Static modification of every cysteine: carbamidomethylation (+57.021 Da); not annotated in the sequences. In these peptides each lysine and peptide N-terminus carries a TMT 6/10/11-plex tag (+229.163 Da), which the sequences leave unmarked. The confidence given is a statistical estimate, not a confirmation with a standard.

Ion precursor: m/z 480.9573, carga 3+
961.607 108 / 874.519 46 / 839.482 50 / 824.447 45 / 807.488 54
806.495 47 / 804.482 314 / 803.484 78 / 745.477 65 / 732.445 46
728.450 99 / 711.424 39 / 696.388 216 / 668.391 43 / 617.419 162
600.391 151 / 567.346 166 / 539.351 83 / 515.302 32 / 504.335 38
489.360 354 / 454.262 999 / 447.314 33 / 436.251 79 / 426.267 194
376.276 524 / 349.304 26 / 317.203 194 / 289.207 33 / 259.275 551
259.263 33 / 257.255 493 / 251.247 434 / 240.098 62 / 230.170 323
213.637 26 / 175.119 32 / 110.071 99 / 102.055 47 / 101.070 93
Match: SHLEQQLK
Match confidence: 0.99
PTMs: only the fixed ones
Error: -0.1 ppm
Share of listed intensity explained: 62%
Backbone bonds with an ion: 7 of 7
Source protein: Cilia- and flagella-associated protein 58 central coiled coil domain-containing protein (MGAL_10B051439, A0A8B6DNA9)
Protein positions: 255-262
Observed mass: 1439.850 Da
Residues the ladder does not order: none
Marked peaks:
m/z 101.07: immonium Q
m/z 102.06: immonium E
m/z 110.07: immonium H
m/z 230.17: cleaved tag
m/z 289.21: a1
m/z 317.20: b1
m/z 376.28: y1
m/z 426.27: a2
m/z 436.25: b2-H2O
m/z 454.26: b2
m/z 489.36: y2
m/z 539.35: a3
m/z 567.35: b3
m/z 600.39: y3-NH3
m/z 617.42: y3
m/z 668.39: a4
m/z 696.39: b4
m/z 728.45: y4-NH3
m/z 745.48: y4
m/z 824.45: b5
m/z 874.52: y5

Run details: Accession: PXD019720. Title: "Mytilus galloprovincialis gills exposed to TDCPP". Sample organism: Mytilus galloprovincialis. Sample conditions: run type: fraction series; material: gills; mixed conditions: control, solvent control (acetone) and TDCPP 10 µg/L at 7 and 28 days; extract: high pH reversed-phase peptide fraction; fraction: fraction 4. Proteins were digested with trypsin. MS instrument: LTQ Orbitrap Elite.